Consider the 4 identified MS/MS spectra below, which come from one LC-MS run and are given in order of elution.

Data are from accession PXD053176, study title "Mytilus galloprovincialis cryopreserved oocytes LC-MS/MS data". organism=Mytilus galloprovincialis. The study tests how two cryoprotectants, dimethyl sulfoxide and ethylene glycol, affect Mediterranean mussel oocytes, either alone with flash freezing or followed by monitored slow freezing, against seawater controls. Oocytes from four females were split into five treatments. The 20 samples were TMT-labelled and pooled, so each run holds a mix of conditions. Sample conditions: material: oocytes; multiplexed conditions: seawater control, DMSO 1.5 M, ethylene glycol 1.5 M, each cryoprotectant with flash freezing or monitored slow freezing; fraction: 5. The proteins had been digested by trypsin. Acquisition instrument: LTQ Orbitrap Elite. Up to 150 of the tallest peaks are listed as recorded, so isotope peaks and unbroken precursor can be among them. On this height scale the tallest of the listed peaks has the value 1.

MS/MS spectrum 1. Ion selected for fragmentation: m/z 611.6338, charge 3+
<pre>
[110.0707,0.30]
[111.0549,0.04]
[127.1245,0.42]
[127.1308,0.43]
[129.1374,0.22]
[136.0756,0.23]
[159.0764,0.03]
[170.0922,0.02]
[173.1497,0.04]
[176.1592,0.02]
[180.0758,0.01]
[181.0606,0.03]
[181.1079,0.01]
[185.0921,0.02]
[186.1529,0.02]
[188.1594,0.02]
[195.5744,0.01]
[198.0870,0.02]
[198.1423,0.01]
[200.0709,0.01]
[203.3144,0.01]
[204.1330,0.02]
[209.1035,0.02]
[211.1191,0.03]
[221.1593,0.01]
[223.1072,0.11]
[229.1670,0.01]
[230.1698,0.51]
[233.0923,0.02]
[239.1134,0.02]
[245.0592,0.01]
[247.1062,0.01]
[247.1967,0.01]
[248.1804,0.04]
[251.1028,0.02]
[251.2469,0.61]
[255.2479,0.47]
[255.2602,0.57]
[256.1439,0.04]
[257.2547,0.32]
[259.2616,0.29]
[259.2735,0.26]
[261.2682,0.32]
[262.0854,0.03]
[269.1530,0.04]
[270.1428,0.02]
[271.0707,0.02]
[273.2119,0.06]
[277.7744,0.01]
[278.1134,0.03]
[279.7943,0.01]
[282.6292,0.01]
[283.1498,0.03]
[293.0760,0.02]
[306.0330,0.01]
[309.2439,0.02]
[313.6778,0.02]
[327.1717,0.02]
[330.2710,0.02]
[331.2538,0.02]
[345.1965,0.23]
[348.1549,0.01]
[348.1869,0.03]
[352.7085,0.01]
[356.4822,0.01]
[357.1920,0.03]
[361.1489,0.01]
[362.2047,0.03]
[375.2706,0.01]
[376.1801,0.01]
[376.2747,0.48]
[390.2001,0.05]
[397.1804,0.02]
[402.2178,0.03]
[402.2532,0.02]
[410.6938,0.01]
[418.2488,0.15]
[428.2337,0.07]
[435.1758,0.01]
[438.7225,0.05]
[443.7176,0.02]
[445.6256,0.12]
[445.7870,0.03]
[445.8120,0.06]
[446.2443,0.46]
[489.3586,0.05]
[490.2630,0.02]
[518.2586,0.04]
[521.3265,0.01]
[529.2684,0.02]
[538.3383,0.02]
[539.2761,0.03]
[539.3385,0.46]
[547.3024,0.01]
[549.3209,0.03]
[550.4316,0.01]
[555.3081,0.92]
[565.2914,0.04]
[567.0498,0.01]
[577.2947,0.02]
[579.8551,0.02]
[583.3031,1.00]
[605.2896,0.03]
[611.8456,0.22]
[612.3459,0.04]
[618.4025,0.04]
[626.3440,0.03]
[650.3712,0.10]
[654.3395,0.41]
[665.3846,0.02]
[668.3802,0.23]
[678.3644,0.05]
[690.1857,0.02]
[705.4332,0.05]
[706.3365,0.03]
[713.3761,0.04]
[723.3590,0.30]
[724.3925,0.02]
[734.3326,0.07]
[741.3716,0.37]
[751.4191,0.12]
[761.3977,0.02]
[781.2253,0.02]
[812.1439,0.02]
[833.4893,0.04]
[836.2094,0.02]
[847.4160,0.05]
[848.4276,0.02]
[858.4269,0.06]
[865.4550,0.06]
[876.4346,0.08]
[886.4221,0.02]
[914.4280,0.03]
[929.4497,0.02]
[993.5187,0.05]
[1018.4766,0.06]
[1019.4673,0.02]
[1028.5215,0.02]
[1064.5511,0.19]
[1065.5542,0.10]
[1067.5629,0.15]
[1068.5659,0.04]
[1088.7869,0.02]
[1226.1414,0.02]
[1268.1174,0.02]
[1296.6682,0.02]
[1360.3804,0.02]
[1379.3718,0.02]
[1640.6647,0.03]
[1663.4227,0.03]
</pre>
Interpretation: [TMT6plex]-DTHASYNM[Oxidation]EYK[TMT6plex], very high, 99%
Chemical formula: C74[13C]8H123N17[15N]2O26S
Calculated monoisotopic mass: 1831.8816 Da
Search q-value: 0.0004
Fragment matches: imm(H) 110.07, tag reporter 127.12, tag reporter 127.13, tag reporter 129.14, imm(Y) 136.08, internal AS 159.08, internal HA-CO 181.11, internal HA 209.10, internal TH-CO 211.12, internal SY-CO 223.11, cleaved tag 230.17, internal SY-H2O 233.09, internal TH 239.11, internal SY 251.10, internal NM[Oxidation] 262.09, internal YN 278.11, b3-H2O²⁺ 283.15, b1 345.20, y1 376.27, internal THAS 397.18, a2 418.25, b2-H2O 428.23, b6-H2O²⁺ 443.72, b2 446.24, y2-H2O 521.33, y2 539.34, a3 555.31, b3-H2O 565.29, b3 583.30, a4 626.34, y3-H2O 650.37, b4 654.34, y3 668.38, a5 713.38, b5-H2O 723.36, b5 741.37, y4-CH4SO 751.42, y5-CH4SO 865.46, b6-H2O 886.42, y5 929.45, b7 1018.48, y6-CH4SO 1028.52

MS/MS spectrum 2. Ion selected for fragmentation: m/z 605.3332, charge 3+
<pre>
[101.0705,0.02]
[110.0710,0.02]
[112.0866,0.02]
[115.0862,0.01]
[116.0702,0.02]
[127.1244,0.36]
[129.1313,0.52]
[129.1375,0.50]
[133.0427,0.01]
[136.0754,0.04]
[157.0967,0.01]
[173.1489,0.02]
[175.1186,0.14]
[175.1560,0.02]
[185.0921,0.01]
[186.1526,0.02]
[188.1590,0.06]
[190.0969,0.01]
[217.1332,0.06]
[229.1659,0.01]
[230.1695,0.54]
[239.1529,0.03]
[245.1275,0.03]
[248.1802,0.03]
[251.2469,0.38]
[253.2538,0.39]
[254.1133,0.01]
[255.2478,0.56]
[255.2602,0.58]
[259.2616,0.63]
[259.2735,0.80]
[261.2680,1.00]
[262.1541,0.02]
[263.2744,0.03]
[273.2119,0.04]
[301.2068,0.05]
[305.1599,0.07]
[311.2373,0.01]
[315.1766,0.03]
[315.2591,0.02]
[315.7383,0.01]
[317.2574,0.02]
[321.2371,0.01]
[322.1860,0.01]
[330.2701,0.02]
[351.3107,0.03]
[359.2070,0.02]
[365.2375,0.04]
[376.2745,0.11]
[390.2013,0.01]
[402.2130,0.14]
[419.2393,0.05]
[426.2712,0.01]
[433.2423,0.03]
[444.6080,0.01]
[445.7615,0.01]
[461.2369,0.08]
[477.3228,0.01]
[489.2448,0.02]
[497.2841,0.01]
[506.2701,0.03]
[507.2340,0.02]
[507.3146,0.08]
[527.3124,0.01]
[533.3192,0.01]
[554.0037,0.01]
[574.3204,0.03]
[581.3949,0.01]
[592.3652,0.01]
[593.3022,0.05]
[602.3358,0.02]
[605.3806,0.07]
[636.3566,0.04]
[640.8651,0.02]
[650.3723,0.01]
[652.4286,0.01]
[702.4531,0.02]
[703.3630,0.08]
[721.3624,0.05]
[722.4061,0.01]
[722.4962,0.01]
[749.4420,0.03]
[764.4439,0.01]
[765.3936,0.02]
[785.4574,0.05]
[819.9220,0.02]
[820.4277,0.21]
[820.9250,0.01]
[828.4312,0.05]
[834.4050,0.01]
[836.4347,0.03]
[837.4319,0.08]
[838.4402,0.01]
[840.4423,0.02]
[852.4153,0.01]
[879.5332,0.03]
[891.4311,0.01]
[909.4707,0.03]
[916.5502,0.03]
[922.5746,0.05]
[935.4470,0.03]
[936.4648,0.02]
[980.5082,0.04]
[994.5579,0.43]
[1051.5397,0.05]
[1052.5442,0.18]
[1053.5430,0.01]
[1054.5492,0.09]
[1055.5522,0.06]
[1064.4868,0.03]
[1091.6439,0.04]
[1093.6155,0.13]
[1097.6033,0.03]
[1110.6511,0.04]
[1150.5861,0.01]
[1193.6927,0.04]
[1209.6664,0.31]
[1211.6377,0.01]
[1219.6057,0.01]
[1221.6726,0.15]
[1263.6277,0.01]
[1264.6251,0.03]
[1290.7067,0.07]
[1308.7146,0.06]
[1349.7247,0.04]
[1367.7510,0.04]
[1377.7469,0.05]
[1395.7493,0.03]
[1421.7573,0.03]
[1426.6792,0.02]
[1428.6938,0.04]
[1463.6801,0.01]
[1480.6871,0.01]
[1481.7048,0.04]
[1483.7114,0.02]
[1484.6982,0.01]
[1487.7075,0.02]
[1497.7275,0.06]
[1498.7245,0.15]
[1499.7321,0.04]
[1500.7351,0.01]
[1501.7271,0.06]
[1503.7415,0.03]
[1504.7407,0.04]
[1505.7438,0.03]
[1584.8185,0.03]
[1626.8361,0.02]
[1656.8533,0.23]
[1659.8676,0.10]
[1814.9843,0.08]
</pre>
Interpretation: [TMT6plex]-YK[TMT6plex]EDVQSSPFR, very high, 99%
Chemical formula: C76[13C]8H130N18[15N]2O24
Calculated monoisotopic mass: 1812.9776 Da
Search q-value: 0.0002
Fragment matches: imm(Q) 101.07, imm(R-NH3) 112.09, tag reporter 127.12, tag reporter 129.13, tag reporter 129.14, imm(Y) 136.08, y1 175.12, cleaved tag 230.17, y4-NH3²⁺ 245.13, y2-NH3 305.16, y2 322.19, a1 365.24, y3-NH3 402.21, y3 419.24, y4-NH3 489.24, y4 506.27, y5 593.30, b6-H2O²⁺ 602.34, y6 721.36, a2 722.50, y7 820.43, b3 879.53, y8 935.45, b4 994.56, b7-H2O 1290.71, b7 1308.71, a8 1367.75, b8-H2O 1377.75, b8 1395.75, y10 1421.76

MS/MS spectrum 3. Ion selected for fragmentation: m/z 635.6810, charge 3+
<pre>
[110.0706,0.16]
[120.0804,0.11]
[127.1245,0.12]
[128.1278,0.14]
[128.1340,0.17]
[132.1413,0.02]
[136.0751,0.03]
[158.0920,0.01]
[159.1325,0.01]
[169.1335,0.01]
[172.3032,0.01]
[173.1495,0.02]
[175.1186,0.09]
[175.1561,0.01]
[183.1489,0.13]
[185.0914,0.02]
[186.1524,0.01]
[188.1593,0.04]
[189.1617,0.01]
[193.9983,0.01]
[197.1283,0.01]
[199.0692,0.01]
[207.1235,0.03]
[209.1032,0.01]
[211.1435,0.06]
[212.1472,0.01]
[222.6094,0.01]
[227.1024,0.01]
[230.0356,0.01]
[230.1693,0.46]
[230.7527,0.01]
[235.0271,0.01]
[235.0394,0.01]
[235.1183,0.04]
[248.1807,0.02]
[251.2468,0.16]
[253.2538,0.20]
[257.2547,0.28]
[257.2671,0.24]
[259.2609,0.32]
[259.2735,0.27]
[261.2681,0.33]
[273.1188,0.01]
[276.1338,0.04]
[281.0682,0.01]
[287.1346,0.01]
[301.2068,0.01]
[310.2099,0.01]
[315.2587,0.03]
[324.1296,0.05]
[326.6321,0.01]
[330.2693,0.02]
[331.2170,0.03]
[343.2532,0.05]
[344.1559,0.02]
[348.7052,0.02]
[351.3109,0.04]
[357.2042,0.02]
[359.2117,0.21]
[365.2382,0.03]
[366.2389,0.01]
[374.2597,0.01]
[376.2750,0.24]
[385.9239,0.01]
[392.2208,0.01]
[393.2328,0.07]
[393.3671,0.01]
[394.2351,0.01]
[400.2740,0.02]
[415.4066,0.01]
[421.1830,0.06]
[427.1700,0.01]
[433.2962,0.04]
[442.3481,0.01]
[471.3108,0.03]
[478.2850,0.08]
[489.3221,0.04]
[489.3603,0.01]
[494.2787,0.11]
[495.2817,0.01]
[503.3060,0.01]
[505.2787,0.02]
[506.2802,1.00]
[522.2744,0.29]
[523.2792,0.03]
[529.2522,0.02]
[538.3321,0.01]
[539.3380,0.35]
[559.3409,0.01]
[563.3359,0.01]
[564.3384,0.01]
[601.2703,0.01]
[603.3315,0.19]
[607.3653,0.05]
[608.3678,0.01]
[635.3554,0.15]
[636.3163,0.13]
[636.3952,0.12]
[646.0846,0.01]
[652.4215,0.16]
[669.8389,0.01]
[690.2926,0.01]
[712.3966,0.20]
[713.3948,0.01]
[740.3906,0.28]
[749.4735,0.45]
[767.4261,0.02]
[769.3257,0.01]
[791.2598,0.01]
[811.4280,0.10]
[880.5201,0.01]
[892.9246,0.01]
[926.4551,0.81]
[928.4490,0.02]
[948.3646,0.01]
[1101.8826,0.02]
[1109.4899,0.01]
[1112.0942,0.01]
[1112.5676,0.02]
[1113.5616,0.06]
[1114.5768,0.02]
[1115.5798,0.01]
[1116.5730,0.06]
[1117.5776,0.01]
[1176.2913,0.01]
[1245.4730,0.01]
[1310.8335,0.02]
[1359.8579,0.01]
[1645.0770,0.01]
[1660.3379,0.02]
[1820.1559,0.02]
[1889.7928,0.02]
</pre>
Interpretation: [TMT6plex]-EFPHADMVPLYK[TMT6plex], very high, 99%
Chemical formula: C84[13C]8H139N17[15N]2O22S
Calculated monoisotopic mass: 1904.0272 Da
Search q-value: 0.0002
Fragment matches: imm(H) 110.07, imm(F) 120.08, tag reporter 127.12, tag reporter 128.13, tag reporter 128.13, imm(Y) 136.08, internal VP-CO 169.13, internal PL-CO 183.15, internal VP 197.13, internal PH-CO 207.12, internal HA 209.10, internal PL 211.14, internal PL isotope 212.15, cleaved tag 230.17, internal PH 235.12, internal VPL 310.21, internal HAD 324.13, a1 331.22, b1 359.21, y1 376.28, internal PHAD 421.18, a2 478.29, b2 506.28, b7²⁺ 529.25, y2 539.34, b3 603.33, y3 652.42, a4 712.40, a4 isotope 713.39, b4 740.39, y4 749.47, b5 811.43, b6 926.46

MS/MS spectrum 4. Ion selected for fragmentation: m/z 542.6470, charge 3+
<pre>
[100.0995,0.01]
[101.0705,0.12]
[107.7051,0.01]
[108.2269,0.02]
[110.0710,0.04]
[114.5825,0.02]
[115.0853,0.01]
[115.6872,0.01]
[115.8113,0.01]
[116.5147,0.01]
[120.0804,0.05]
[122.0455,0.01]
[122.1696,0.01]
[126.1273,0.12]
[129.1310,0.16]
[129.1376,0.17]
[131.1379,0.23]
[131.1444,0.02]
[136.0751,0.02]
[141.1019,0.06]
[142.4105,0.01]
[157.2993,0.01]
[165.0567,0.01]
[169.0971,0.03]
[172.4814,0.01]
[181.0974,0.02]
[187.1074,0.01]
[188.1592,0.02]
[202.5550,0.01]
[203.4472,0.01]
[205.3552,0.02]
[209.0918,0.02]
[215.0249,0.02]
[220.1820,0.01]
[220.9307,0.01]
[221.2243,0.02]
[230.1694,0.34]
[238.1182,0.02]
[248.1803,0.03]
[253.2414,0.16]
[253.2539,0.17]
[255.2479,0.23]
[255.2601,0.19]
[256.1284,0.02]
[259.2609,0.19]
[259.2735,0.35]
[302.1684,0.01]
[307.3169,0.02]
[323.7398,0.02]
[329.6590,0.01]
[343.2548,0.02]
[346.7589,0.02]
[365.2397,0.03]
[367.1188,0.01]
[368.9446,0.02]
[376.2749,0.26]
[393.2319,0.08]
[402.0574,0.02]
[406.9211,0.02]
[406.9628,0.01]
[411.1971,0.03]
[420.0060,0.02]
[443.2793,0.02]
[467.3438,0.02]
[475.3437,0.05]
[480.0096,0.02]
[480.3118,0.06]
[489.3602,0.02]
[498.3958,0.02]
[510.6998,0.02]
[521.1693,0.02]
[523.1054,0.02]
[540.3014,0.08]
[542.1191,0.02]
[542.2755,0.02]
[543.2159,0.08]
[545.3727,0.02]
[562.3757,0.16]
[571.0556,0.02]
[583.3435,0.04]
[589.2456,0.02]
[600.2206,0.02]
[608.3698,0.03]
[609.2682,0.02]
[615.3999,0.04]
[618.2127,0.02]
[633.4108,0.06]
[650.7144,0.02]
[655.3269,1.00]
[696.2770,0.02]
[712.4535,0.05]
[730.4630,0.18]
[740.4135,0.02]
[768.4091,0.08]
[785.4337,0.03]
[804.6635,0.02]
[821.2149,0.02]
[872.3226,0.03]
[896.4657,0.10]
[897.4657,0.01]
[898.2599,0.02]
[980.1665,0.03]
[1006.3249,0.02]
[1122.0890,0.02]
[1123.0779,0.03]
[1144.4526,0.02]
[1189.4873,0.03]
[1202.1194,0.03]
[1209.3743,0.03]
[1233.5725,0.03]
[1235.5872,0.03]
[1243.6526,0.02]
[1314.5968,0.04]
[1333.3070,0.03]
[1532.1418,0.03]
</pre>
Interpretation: [TMT6plex]-YFDIQPASVK[TMT6plex], very high, 99%
Chemical formula: C71[13C]8H122N14[15N]2O20
Calculated monoisotopic mass: 1624.9230 Da
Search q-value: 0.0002
Fragment matches: imm(Q) 101.07, imm(F) 120.08, tag reporter 126.13, tag reporter 129.13, tag reporter 129.14, tag reporter 131.14, tag reporter 131.14, imm(Y) 136.08, cleaved tag 230.17, internal PAS-H2O 238.12, internal PAS 256.13, a1 365.24, y1 376.27, b1 393.23, y2 475.34, b2 540.30, y3 562.38, y4-H2O 615.40, y4 633.41, b3 655.33, y5-H2O 712.45, y5 730.46, a4 740.41, b4 768.41, b5 896.47, b5 isotope 897.47